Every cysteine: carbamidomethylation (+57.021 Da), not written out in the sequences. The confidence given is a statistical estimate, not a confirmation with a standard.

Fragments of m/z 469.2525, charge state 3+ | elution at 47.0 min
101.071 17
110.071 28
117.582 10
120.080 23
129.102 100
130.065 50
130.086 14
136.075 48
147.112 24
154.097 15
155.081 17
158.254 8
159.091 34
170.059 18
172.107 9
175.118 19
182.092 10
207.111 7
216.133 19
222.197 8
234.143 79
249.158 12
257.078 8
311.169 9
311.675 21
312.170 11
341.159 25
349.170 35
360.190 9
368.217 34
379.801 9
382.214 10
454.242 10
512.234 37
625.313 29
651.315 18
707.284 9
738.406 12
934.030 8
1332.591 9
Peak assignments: [(101.07, "a1"), (129.10, "y1-18"), (130.09, "y1-17"), (136.08, "immonium Y"), (147.11, "y1"), (155.08, "int PG"), (159.09, "immonium W"), (172.11, "a2"), (182.09, "b2-18"), (216.13, "y2-18"), (234.14, "y2"), (311.17, "b3-17"), (341.16, "int PGW"), (349.17, "y3"), (360.19, "y9^3"), (382.21, "b7-18^2"), (454.24, "int PGWL"), (512.23, "y4"), (625.31, "y5"), (651.32, "b6-17"), (738.41, "y6")]
Top hit: QAKPGWLLYDSK [99%]
Mods: none; Elemental formula: C66H100N16O18; Explained intensity: 65%; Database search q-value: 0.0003; Protein match: ATP-binding protein (NITMOv2_0506, A0A0K2G8N2); Residues: 38-49

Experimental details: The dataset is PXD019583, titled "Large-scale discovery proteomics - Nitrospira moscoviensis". Sample: Nitrospira moscoviensis. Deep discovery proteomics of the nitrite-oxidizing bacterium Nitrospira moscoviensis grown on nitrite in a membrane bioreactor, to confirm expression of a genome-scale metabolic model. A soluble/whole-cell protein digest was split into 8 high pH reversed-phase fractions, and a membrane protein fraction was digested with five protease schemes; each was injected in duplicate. Sample conditions: run type: fraction series; strain: M-1; genome: NZ_CP011801.1; material: cells; medium: NOB mineral salts medium with nitrite; setting: membrane bioreactor, steady state; extract: soluble protein fraction, high pH reversed-phase fractionated; fraction: high pH fraction 8. Peptides were produced with trypsin as the protease. MS/MS acquired on Q Exactive.